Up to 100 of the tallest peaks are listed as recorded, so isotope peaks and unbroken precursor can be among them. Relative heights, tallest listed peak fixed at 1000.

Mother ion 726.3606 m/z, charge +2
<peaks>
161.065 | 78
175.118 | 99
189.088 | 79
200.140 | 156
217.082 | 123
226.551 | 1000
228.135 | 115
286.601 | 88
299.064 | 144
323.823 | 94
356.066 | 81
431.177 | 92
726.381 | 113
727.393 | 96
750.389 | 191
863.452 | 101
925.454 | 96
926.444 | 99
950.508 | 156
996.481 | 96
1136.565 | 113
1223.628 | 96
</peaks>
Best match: TDVDASLQGGVYAR (confidence 90%)
Modifications: none | Elemental formula: C61H98N18O23 | Error: +1.0 ppm | Explained intensity: 26% | Bonds covered: 6 of 13 | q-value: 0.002 | Protein: Survival protein SurE-like phosphatase/nucleotidase domain-containing protein (FOMPIDRAFT_1016764, S8FP20) | Location: 282-295 | Order not shown by the fragments: T1-D2, S6-L7, Q8-A13
Fragment annotation:
y1: 175.118
a2: 189.088
b2: 217.082
b4: 431.177
y7: 750.389
y9: 950.508
y11: 1136.565

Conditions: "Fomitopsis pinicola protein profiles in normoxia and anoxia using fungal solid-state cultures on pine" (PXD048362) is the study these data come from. The sample is from Fomitopsis pinicola. Proteins were cut into peptides with trypsin. Which instrument? Orbitrap Exploris 480.